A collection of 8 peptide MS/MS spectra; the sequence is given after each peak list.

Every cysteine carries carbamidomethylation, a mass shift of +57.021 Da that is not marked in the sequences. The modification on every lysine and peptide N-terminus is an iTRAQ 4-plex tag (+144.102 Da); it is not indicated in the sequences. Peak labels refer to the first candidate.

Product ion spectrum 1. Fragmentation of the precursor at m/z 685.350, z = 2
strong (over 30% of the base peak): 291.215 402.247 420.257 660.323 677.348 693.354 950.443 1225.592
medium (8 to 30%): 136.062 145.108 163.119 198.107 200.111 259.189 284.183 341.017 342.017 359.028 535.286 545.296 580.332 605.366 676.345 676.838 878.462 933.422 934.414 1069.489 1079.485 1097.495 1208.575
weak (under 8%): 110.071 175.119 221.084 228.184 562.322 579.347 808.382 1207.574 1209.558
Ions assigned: 291.215 -> y1 +K, 420.257 -> y2 +E, 535.286 -> y3 +D, 693.354 -> y5 +GT, 808.382 -> y6 +D, 1069.489 -> y8 +FN, 562.322 -> b3 +RFN, 677.348 -> b4 +D, 950.443 -> b7 +GTD, 1079.485 -> b8 +E, 402.247 -> y2-H2O, 545.296 -> b3-NH3, 660.323 -> b4-NH3, 933.422 -> b7-NH3, 676.345 -> p-H2O²⁺, 676.838 -> p-NH3²⁺, 145.108 -> intact tag
Ranked matches:
1. RFNDGTDEK (99%)
Formula: C52[13C]6H92N16[15N]2O20 | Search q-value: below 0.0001 | From protein: ATP synthase F(1) complex subunit alpha, mitochondrial (Atp5f1a, Q03265) | Position in protein: 231-239 | Species: Mus musculus | Precursor neutral mass: 1368.685 Da

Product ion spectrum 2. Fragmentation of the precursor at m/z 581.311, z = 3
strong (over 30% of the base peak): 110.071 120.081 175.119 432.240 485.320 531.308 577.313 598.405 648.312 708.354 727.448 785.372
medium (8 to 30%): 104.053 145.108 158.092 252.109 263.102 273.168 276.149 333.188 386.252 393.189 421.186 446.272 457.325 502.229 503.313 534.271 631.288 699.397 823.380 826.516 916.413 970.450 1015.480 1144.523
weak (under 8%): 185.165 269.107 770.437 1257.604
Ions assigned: 175.119 -> y1 +R, 421.186 -> y3 +MD, 534.271 -> y4 +L, 648.312 -> y5 +N, 785.372 -> y6 +H, 393.189 -> y6²⁺, 916.413 -> y7 +M, 1015.480 -> y8 +V, 1144.523 -> y9 +E, 1257.604 -> y10 +L, 273.168 -> b1 +Q, 386.252 -> b2 +L, 485.320 -> b3 +V, 598.405 -> b4 +L, 727.448 -> b5 +E, 826.516 -> b6 +V, 158.092 -> y1-NH3, 631.288 -> y5-NH3, 457.325 -> a3, 252.109 -> internal HN, 269.107 -> internal MH, 104.053 -> Imm-M, 110.071 -> Imm-H, 145.108 -> intact tag
Ranked matches:
1. QLVLEVMHNLMDR (99%)
Formula: C72[13C]3H128N21[15N]O21S2 | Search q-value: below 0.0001 | From protein: Protein EFR3 homolog A (Efr3a, Q8BG67) | Position in protein: 475-487 | Species: Mus musculus | Precursor neutral mass: 1740.911 Da

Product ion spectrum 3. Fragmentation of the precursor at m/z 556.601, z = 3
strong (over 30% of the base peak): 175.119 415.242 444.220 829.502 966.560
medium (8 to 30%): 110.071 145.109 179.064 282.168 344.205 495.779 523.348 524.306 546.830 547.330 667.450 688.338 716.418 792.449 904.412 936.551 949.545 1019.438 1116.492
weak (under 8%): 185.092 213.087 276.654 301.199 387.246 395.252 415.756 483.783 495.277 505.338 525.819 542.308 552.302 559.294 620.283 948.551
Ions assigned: 175.119 -> y1 +R, 559.294 -> y4 +QQQ, 688.338 -> y5 +E, 904.412 -> y7 +SE, 1019.438 -> y8 +D, 1116.492 -> y9 +P, 344.205 -> b3 +GAA, 415.242 -> b4 +A, 552.302 -> b5 +H, 276.654 -> b5²⁺, 387.246 -> a4, 524.306 -> a5, 110.071 -> Imm-H, 145.109 -> intact tag
Ranked matches:
1. GAAAHPDSEEQQQR (99%)
Formula: C64[13C]3H106N23[15N]O26 | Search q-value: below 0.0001 | From protein: Talin-1 (Tln1, P26039) | Position in protein: 876-889 | Species: Mus musculus | Precursor neutral mass: 1666.781 Da

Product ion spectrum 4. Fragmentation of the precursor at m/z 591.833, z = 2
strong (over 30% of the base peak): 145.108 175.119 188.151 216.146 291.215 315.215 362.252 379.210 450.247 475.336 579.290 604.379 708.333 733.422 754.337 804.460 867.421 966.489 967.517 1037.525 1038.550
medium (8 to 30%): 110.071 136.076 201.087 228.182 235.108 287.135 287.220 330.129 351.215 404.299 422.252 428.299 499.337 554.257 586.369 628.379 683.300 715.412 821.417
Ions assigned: 291.215 -> y1 +K, 362.252 -> y2 +A, 475.336 -> y3 +L, 604.379 -> y4 +E, 733.422 -> y5 +E, 804.460 -> y6 +A, 967.517 -> y7 +Y, 216.146 -> b1 +A, 379.210 -> b2 +Y, 450.247 -> b3 +A, 579.290 -> b4 +E, 708.333 -> b5 +E, 821.417 -> b6 +L, 586.369 -> y4-H2O, 715.412 -> y5-H2O, 188.151 -> a1, 351.215 -> a2, 422.252 -> a3, 201.087 -> internal AE, 235.108 -> internal YA, 330.129 -> internal AEE, 136.076 -> Imm-Y, 145.108 -> intact tag
Ranked matches:
1. AYAEELAK (99%)
Formula: C48[13C]6H87N11[15N]2O16 | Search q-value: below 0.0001 | Precursor neutral mass: 1181.651 Da

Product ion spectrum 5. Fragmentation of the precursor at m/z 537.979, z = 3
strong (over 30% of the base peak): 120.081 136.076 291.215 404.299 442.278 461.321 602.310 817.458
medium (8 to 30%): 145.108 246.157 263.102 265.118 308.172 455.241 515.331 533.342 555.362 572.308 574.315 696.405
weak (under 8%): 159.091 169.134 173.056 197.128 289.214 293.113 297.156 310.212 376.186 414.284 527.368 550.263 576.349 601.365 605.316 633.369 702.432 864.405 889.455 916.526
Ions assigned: 291.215 -> y1 +K, 404.299 -> y2 +I, 533.342 -> y3 +E, 696.405 -> y4 +Y, 246.157 -> b1 +T, 442.278 -> b3 +PV, 555.362 -> b4 +L, 702.432 -> b5 +F, 817.458 -> b6 +D, 916.526 -> b7 +V, 515.331 -> y3-H2O, 414.284 -> a3, 527.368 -> a4, 169.134 -> internal PV-CO, 197.128 -> internal PV, 263.102 -> internal FD, 265.118 -> internal YE-CO, 293.113 -> internal YE, 310.212 -> internal PVL, 376.186 -> internal LFD, 572.308 -> internal PVLFD, 120.081 -> Imm-F, 136.076 -> Imm-Y, 145.108 -> intact tag
Ranked matches:
1. TPVLFDVYEIK (99%)
Formula: C72[13C]6H122N14[15N]2O20 | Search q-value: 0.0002 | From protein: Annexin A11 (Anxa11, P97384) | Position in protein: 270-280 | Species: Mus musculus | Precursor neutral mass: 1610.915 Da

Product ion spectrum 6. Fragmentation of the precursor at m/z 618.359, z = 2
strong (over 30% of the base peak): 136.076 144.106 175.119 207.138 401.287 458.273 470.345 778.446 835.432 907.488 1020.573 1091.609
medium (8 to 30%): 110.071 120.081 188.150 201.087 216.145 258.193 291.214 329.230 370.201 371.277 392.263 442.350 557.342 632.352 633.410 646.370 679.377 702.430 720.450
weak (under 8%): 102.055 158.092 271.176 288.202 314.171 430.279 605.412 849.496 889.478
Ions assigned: 175.119 -> y1 +R, 288.202 -> y2 +I, 401.287 -> y3 +L, 679.377 -> y5 +YD, 778.446 -> y6 +V, 907.488 -> y7 +E, 1020.573 -> y8 +L, 216.145 -> b1 +A, 329.230 -> b2 +L, 458.273 -> b3 +E, 557.342 -> b4 +V, 835.432 -> b6 +YD, 158.092 -> y1-NH3, 271.176 -> y2-NH3, 889.478 -> y7-H2O, 188.150 -> a1, 430.279 -> a3, 102.055 -> Imm-E, 136.076 -> Imm-Y
Ranked matches:
1. ALEVYDLIR (99%)
Formula: C54[13C]3H94N13[15N]O16 | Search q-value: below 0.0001 | From protein: Cytosolic iron-sulfur assembly component 2A (Ciao2a, Q9DCL2) | Position in protein: 37-45 | Species: Mus musculus | Precursor neutral mass: 1234.703 Da

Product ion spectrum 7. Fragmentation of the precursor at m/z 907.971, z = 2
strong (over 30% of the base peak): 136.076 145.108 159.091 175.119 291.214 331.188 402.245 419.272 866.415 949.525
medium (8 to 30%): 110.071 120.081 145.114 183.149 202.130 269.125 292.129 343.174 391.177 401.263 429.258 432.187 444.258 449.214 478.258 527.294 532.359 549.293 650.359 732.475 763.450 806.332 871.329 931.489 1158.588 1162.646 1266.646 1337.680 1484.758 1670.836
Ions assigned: 175.119 -> y1 +R, 650.359 -> y5, 763.450 -> y6 +I, 949.525 -> y7 +W, 1266.646 -> y10 +TTD, 1337.680 -> y11 +A, 1484.758 -> y12 +F, 331.188 -> b1 +W, 478.258 -> b2 +F, 549.293 -> b3 +A, 866.415 -> b6 +TTD, 449.214 -> y3-NH3, 292.129 -> internal YQ, 120.081 -> Imm-F, 136.076 -> Imm-Y, 159.091 -> Imm-W, 145.108 -> intact tag
Ranked matches:
1. WFATTDWIAIYQR (99%)
Formula: C85[13C]3H123N20[15N]O21 | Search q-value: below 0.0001 | Precursor neutral mass: 1813.927 Da

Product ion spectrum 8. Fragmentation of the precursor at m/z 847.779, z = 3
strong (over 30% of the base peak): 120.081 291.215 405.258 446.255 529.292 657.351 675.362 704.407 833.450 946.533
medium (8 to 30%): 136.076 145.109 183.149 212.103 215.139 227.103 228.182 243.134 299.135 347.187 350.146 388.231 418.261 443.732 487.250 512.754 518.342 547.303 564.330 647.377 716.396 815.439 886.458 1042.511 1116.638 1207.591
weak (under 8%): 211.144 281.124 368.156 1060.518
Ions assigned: 291.215 -> y1 +K, 405.258 -> y2 +N, 518.342 -> y3 +L, 704.407 -> y5 +GE, 833.450 -> y6 +E, 946.533 -> y7 +L, 1116.638 -> y9 +GI, 347.187 -> b2 +MA, 446.255 -> b3 +V, 547.303 -> b4 +T, 675.362 -> b5 +Q, 886.458 -> b7 +PN, 1060.518 -> b9 +SS, 1207.591 -> b10 +F, 388.231 -> y2-NH3, 815.439 -> y6-H2O, 529.292 -> b4-H2O, 657.351 -> b5-H2O, 1042.511 -> b9-H2O, 418.261 -> a3, 212.103 -> internal PN, 215.139 -> internal LE-CO, 243.134 -> internal LE, 281.124 -> internal PNS-H2O, 299.135 -> internal PNS, 120.081 -> Imm-F, 145.109 -> intact tag
Ranked matches:
1. MAVTQPNSSFFAGILEGELNK (99%)
Formula: C108[13C]6H181N27[15N]2O34S | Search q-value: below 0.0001 | From protein: Fibronectin type III domain-containing protein 8 (Fndc8, Q9D2H8) | Position in protein: 99-119 | Species: Mus musculus | Precursor neutral mass: 2540.315 Da

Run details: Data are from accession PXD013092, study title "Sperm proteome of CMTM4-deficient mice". The sample originates from Mus musculus. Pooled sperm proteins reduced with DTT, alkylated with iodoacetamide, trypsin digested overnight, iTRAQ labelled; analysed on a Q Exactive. Conditions of this sample: material: sperm; itraq mix: Cmtm4 knockout and wild type. Digestion enzyme: trypsin. Measurements were performed with Q Exactive as the instrument.